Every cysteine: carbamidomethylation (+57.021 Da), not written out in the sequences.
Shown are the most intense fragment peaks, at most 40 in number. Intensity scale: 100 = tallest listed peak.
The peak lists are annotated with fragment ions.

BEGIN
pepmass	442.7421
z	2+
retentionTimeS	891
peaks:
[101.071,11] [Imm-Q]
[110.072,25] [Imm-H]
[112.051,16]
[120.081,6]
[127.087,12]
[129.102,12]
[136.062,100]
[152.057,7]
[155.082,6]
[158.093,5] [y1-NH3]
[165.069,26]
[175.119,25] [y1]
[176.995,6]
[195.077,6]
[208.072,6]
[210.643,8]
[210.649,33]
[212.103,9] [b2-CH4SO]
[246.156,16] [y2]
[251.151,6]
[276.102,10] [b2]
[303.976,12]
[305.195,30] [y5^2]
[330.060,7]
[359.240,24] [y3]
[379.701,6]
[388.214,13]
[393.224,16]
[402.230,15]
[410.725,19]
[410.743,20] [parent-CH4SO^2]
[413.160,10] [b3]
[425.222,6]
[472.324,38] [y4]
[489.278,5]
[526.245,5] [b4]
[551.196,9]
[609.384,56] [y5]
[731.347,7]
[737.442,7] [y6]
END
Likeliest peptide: M[+15.9949]QHLIAR (very strong, 99%)
Modified residues: oxidation on M1; Elemental formula: C37H65N13O10S; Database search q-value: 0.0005; Observed mass: 883.470 Da; Order not shown by the fragments: none

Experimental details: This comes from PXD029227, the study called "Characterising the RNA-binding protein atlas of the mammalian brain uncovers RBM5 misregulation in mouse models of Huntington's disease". The sample was sourced from Mus musculus. Digestion enzyme: trypsin. Ions fragmented via HCD.